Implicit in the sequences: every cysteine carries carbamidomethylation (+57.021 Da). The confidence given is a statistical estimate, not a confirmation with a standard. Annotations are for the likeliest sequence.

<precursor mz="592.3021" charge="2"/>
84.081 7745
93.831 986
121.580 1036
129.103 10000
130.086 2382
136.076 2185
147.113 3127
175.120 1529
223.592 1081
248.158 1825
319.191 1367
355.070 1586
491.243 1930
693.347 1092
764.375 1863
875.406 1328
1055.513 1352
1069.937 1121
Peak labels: {"84.081": "K-NH3 immonium", "129.103": "y1-H2O", "130.086": "y1-NH3", "136.076": "Y immonium", "147.113": "y1", "248.158": "y2", "319.191": "y3", "491.243": "y5", "693.347": "b6", "764.375": "y8", "875.406": "y9-NH3", "1055.513": "y10"}
First choice: KYQATTGDATK (99%)
Theoretical neutral mass: 1182.5881 Da
Mass error: +1.3 ppm
Matched intensity: 83%
Residues whose order the peaks leave open: Y2-Q3, A4-T6, G7-D8

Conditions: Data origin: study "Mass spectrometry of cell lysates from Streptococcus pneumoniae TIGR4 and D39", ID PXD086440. The study's record names Streptococcus pneumoniae TIGR4 and Streptococcus pneumoniae D39. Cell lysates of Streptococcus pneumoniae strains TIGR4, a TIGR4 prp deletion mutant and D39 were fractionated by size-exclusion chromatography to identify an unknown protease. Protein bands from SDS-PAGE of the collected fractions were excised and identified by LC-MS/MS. Sample conditions: strain: D39; genotype: wild type; material: cell lysate; extract: size-exclusion fractions 4-5, >10 kDa, SDS-PAGE band. The enzyme used for digestion was trypsin. The mass spectrometer used for acquisition was Q Exactive HF.